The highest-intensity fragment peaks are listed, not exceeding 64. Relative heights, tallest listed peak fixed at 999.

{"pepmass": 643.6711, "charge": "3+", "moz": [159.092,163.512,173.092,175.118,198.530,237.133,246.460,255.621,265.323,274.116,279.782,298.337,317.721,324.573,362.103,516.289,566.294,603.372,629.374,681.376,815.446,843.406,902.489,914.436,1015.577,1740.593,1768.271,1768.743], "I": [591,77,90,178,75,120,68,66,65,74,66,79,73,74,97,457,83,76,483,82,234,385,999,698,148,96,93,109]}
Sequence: HVLESYNALSWLNLNR (prob. 99%)
Theoretical neutral mass: 1927.9904 Da
Cleavages seen: 9 of 15
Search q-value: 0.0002
Neutral mass: 1927.991 Da
Peak annotations:
159.092,W immonium
175.118,y1
237.133,b2
516.289,y4
566.294,b5
629.374,y5
815.446,y6
843.406,b7
902.489,y7
914.436,b8
1015.577,y8

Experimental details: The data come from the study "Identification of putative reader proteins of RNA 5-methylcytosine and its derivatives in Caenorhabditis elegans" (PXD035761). The sample derives from Caenorhabditis elegans. Whole-worm lysate pulldown with biotinylated modified RNA baits; TCEP reduction, iodoacetamide alkylation, Lys-C/trypsin digestion, C18 desalting; nano RP-LC (50 cm EASY-Spray C18, 4 h gradient) on Q Exactive, DDA top-15 HCD; MaxQuant, iBAQ. Experimental condition: material: whole worm lysate, RNA bait pulldown; time: gravid adult; medium: NGM plates with E. coli HB101. Digestion was done with trypsin. Instrument = Q Exactive. Charge deconvolution was applied to those fragments whose charge was readable.